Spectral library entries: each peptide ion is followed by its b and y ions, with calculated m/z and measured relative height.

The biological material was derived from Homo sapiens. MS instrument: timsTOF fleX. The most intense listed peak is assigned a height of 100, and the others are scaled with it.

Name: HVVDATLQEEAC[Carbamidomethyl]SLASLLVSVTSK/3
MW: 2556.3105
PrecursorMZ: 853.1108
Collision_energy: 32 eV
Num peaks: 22
312.161 63 b6^2
335.193 19 y3
434.261 37 y4
497.254 100 b9^2
521.293 44 y5
522.267 35 b5
559.345 61 y11^2
561.775 61 b10^2
620.361 35 y6
677.309 36 b12^2
718.395 47 y14^2
733.445 25 y7
812.885 58 b15^2
846.529 64 y8
856.401 43 b16^2
864.457 15 b8
933.562 7 y9
969.485 35 b18^2
1004.599 42 y10
1019.020 68 b19^2
1117.683 27 y11
1364.745 15 y13

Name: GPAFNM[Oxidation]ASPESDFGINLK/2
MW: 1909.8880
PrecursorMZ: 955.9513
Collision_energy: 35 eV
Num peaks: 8
374.240 100 y3
691.414 9 y6
705.302 51 b7
792.334 38 b8
806.441 23 y7
1119.568 16 y10
1538.716 9 y14
1651.706 36 b16

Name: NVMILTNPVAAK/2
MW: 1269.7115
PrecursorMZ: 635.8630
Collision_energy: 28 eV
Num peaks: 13
214.119 57 b2
345.159 33 b3
458.243 100 b4
485.308 54 y5
571.327 43 b5
599.351 52 y6
672.375 40 b6
700.399 91 y7
786.418 22 b7
813.483 43 y8
926.567 51 y9
1057.607 59 y10
1124.613 17 b11

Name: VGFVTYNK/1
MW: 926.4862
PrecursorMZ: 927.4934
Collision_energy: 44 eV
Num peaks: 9
261.156 83 y2
304.166 92 b3
424.219 59 y3
504.282 52 b5
525.267 100 y4
624.335 61 y5
667.345 61 b6
781.388 62 b7
828.425 42 y7

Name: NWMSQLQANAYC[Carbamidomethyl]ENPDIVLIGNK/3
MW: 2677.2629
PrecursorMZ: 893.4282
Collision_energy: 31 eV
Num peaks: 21
318.177 79 y3
432.170 60 b3
519.202 81 b4
541.814 69 y10^2
544.345 100 y5
643.414 63 y6
647.261 78 b5
686.350 97 y12^2
756.498 100 y7
760.345 33 b6
860.422 42 y15^2
888.403 27 b7
895.941 58 y16^2
959.440 45 b8
959.970 100 y17^2
968.578 87 y9
1073.483 55 b9
1080.541 53 y19^2
1082.620 12 y10
1144.520 63 b10
1307.584 53 b11

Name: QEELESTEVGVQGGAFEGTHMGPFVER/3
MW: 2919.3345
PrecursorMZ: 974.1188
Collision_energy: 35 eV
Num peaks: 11
403.230 45 y3
565.774 100 y10^2
629.278 19 b5
703.830 85 y12^2
704.373 42 y6
716.310 50 b6
835.413 28 y7
938.444 7 y18^2
1052.500 73 y20^2
1130.541 14 y10
1146.539 25 y22^2

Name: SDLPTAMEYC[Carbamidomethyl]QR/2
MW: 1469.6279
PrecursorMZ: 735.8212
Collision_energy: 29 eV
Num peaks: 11
316.150 100 b3
585.288 41 b6
626.271 58 y4
716.328 16 b7
755.314 32 y5
845.371 36 b8
886.355 36 y6
957.392 41 y7
1008.434 24 b9
1058.439 16 y8
1155.492 32 y9

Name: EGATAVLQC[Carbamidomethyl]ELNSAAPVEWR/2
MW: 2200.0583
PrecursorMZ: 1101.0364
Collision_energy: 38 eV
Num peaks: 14
361.198 61 y2
490.241 100 y3
529.262 59 b6
642.346 53 b7
686.362 49 y5
757.399 44 y6
770.404 48 b8
828.436 74 y7
915.468 42 y8
1029.511 42 y9
1059.478 54 b10
1142.595 47 y10
1444.674 54 b14
1515.711 34 b15